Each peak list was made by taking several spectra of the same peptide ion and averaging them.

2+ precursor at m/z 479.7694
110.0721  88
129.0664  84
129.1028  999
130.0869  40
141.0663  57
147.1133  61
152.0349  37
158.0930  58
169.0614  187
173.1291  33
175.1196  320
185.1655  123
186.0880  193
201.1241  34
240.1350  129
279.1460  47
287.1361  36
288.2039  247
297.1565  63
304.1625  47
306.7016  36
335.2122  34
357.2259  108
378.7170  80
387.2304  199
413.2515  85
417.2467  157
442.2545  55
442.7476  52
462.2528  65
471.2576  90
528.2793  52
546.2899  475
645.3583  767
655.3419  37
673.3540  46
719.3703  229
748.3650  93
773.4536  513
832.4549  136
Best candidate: GQKVEIER - 99%
Chemical formula: C40H71N13O14 | Theoretical neutral mass: 957.5243 Da | Cleavages seen: 6 of 7 | Source protein: Phosphohistidine phosphatase SixA (sixA, P76502) | Residues: 40-47
Ions assigned: y5 645.3583, y6 773.4536, y4 546.2899, y1 175.1196, y6^2+ 387.2304, b2 186.0880, b2-NH3 169.0614, y3 417.2467, precursor-NH3^2+ 471.2576, b4 413.2515, y6-NH3^2+ 378.7170, b3-NH3 297.1565, a2 158.0930, y7-H2O^2+ 442.2545, y4-H2O 528.2793, y7-NH3^2+ 442.7476, y2 304.1625, y2-NH3 287.1361

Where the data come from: Sample: Escherichia coli. Peptide fragmentation: HCD.